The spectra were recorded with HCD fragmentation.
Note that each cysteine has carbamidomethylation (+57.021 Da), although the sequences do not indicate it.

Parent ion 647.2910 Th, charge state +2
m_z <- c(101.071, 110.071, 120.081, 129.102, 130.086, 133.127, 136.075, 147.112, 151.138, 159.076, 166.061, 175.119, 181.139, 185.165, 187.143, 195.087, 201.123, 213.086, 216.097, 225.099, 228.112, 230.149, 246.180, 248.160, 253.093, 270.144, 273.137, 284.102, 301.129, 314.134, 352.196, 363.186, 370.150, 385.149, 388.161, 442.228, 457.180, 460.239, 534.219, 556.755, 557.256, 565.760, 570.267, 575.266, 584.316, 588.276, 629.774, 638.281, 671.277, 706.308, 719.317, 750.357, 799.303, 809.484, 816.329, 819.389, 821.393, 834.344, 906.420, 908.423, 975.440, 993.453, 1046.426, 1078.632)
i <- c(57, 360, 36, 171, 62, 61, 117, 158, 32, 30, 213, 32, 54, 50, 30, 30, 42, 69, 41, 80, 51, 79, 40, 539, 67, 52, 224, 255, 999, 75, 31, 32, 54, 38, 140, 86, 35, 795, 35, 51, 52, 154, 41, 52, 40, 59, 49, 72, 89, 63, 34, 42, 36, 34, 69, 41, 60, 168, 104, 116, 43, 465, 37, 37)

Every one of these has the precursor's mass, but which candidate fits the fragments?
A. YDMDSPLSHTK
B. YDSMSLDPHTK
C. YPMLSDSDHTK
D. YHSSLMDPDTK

It is D, YHSSLMDPDTK. b and y ions that find a matching peak: 4 for A, 4 for B, 4 for C and 16 for D.

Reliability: 0.99
Annotation: 110.07 = imm H, 129.10 = y1-H2O, 130.09 = y1-NH3, 136.08 = imm Y, 147.11 = y1, 201.12 = internal SL, 213.09 = internal DP, 225.10 = internal HS, 230.15 = y2-H2O, 248.16 = y2, 273.14 = a2, 301.13 = b2, 314.13 = internal PDT, 363.19 = y3, 370.15 = b3-H2O, 388.16 = b3, 442.23 = y4-H2O, 457.18 = b4-H2O, 460.24 = y4, 556.76 = y10-H2O++, 557.26 = y5-H2O, 565.76 = y10++, 570.27 = b5-H2O, 575.27 = y5, 588.28 = b5, 638.28 = parent-H2O++, 706.31 = y6, 719.32 = b6, 816.33 = b7-H2O, 819.39 = y7, 834.34 = b7, 906.42 = y8, 975.44 = y9-H2O, 993.45 = y9, 1046.43 = b9